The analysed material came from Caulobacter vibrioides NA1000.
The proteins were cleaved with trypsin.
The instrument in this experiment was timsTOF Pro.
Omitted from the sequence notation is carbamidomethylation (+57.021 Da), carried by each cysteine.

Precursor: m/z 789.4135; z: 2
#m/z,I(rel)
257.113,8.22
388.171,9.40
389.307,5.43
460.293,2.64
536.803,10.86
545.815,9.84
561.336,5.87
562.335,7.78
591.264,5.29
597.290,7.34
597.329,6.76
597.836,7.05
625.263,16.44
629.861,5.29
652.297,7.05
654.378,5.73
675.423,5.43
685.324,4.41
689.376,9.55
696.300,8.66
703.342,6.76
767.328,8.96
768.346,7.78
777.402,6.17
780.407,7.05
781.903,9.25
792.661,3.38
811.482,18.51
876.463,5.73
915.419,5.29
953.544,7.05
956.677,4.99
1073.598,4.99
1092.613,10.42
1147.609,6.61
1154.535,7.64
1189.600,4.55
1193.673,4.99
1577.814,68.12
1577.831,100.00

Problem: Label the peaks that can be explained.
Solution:
- 1577.831: precursor
- 811.482: y7
- 625.263: b5
- 536.803: y10-H2O^2
- 545.815: y10^2
- 689.376: y12^2
- 696.300: b6
- 780.407: precursor-H2O^2
- 953.544: y9
- 561.336: y5
- 1073.598: y10-NH3
- 460.293: y4

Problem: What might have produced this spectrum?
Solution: AEWTHAAHLTATLR [0.99]

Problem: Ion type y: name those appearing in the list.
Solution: y4, y5, y7, y9, y10 and y12.